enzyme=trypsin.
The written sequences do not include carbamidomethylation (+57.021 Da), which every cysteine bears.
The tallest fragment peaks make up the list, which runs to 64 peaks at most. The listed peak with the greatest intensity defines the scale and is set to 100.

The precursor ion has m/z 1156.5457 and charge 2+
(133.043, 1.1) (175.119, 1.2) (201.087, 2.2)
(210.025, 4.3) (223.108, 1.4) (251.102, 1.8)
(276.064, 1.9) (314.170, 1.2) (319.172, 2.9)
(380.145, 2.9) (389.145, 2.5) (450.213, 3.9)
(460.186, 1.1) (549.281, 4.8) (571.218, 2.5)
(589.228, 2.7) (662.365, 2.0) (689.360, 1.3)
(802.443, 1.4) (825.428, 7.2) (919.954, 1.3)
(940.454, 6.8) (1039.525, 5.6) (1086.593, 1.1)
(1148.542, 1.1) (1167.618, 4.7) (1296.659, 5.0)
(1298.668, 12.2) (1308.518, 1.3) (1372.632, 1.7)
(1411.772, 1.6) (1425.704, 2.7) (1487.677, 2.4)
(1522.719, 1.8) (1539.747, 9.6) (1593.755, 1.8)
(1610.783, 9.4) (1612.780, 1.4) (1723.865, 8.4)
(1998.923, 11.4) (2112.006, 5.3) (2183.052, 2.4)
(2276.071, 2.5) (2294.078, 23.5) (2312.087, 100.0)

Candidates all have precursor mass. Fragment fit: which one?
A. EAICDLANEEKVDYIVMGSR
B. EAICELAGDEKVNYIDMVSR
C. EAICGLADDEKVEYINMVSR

A fits best. Matched b and y ions: 23 for A, 7 for B and 7 for C.

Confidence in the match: 99%
Identified fragments: 133.043: Imm-C(cam); 175.119: y1; 201.087: b2; 276.064: int. CD; 314.170: b3; 319.172: y3; 389.145: int. ICD; 450.213: y4; 460.186: int. AICD; 549.281: y5; 571.218: b5-H2O; 589.228: b5; 662.365: y6; 825.428: y7; 919.954: y16^2; 940.454: y8; 1039.525: y9; 1167.618: y10; 1296.659: y11; 1372.632: b12; 1425.704: y12; 1487.677: b13; 1522.719: y13-NH3; 1539.747: y13; 1593.755: y14-NH3; 1610.783: y14; 1723.865: y15; 1998.923: y17; 2112.006: y18; 2183.052: y19; 2312.087: prec